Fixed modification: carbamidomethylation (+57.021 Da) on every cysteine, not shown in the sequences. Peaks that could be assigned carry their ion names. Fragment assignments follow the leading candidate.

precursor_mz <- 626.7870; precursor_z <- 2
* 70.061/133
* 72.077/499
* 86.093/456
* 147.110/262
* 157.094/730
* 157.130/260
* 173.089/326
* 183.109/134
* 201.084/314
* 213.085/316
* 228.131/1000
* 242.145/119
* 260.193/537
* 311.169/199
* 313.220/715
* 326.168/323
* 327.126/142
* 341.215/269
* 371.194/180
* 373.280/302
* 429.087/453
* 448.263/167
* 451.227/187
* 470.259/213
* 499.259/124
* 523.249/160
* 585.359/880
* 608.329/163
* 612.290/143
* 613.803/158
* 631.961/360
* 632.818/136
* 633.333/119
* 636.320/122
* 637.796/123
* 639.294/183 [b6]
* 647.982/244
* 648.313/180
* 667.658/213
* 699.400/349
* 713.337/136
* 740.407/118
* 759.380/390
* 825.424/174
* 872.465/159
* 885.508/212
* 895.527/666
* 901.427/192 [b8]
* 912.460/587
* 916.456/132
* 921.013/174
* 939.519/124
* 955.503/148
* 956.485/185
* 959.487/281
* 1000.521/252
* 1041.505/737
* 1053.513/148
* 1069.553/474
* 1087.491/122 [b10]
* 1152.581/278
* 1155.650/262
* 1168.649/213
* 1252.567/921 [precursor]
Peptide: AEMIGHYVGEF
Match confidence: leaning
Other possibilities: none
Measured neutral mass: 1251.559 Da

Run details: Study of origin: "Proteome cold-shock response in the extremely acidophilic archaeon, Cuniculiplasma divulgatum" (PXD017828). Source species: Cuniculiplasma divulgatum. The sample: strain: S5 (JCM 30642T); material: cells; medium: modified DSMZ medium 88. Enzyme: trypsin.